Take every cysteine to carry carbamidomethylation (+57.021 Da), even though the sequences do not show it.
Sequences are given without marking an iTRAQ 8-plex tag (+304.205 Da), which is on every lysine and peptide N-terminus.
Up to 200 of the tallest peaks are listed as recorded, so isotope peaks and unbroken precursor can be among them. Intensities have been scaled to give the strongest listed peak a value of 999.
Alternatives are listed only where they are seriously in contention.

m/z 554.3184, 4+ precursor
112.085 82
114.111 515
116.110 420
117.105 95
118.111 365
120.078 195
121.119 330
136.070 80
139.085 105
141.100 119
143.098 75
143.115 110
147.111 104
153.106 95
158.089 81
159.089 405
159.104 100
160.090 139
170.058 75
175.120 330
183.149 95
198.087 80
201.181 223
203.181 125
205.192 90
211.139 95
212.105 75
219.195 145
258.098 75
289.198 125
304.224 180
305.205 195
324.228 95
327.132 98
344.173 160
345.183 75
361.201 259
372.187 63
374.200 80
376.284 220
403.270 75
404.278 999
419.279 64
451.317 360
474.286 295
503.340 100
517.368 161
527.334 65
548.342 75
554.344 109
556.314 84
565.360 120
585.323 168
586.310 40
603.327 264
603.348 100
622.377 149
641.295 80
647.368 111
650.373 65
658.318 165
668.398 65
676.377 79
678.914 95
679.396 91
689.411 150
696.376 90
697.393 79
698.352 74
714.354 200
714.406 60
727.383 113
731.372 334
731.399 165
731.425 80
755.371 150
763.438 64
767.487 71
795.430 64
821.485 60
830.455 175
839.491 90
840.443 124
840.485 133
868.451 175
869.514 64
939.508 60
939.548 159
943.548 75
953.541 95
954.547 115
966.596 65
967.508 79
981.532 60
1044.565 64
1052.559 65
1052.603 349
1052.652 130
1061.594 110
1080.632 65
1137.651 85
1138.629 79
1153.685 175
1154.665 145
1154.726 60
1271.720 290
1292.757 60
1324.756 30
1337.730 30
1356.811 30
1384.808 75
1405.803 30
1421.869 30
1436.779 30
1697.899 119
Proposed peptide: VLGDSERPLLVQELWR (0.99)
Modifications: only the fixed ones | Molecular formula: C93[13C]7H164N27[15N]O28 | Theoretical neutral mass: 2213.2475 Da | Mass error: -1.4 ppm | Matched intensity: 46% | Taxon: Felis catus | Precursor neutral mass: 2213.244 Da | Order taken from the database: G3-D4, S5-R7, P8-L9
Fragment annotation: reporter (114.111); reporter (116.110); reporter (117.105); reporter (118.111); reporter (121.119); imm(W) (159.089); y1+ (175.120); int PLL (324.228); y2-NH3+ (344.173); y2+ (361.201); a1+ (376.284); b1+ (404.278); y3+ (474.286); b2+ (517.368); y4-H2O+ (585.323); y4-NH3+ (586.310); y4+ (603.327); b4+ (689.411); y5-NH3+ (714.354); y5+ (731.372); y12++ (763.438); y6+ (830.455); y14-H2O++ (840.443); y7+ (943.548); b7-NH3+ (1044.565); b7+ (1061.594); y9+ (1153.685); b9+ (1271.720); y10-NH3+ (1292.757); b10+ (1384.808); y14+ (1697.899)

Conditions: Derived from Felis catus. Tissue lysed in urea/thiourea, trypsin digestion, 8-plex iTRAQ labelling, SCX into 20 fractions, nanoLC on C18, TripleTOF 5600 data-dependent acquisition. Recorded for this sample: time: 7 days post-infection. Digestion was done with trypsin. MS used: TripleTOF 5600.